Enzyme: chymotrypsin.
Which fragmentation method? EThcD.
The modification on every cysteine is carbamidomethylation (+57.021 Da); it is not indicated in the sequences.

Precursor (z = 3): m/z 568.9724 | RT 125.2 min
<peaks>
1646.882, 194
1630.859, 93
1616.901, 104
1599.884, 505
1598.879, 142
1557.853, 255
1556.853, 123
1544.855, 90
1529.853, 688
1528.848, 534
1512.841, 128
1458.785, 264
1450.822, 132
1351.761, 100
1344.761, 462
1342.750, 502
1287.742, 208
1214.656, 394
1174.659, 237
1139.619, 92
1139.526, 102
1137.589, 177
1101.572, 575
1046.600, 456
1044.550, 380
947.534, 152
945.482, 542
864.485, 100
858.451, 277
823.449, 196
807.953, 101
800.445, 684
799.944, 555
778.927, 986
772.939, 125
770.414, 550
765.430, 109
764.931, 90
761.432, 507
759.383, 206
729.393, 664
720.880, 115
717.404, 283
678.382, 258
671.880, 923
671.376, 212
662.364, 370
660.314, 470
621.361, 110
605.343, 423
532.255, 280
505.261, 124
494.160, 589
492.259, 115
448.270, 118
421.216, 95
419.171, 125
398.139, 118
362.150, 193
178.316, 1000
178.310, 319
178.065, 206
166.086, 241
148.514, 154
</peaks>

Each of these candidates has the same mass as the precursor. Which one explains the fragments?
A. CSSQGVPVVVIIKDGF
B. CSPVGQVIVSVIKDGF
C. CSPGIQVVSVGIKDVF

Selected: C, CSPGIQVVSVGIKDVF.

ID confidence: 0.99
Peak identities: 166.086 = y1; 178.065 = c1; 362.150 = c3; 419.171 = c4; 492.259 = z4; 532.255 = c5; 605.343 = z5; 621.361 = y5; 660.314 = c6; 662.364 = z6; 671.880 = c13^2+; 678.382 = y6; 720.880 = b14^2+; 729.393 = c14^2+; 759.383 = c7; 761.432 = z7; 764.931 = z15^2+; 765.430 = z15^2+ iso1; 770.414 = b15^2+; 772.939 = y15^2+; 778.927 = c15^2+; 858.451 = c8; 864.485 = y8; 945.482 = c9; 947.534 = z9; 1044.550 = c10; 1046.600 = z10; 1101.572 = c11; 1174.659 = z11; 1214.656 = c12; 1287.742 = z12; 1342.750 = c13; 1344.761 = z13; 1528.848 = z15; 1529.853 = z15+H; 1556.853 = c15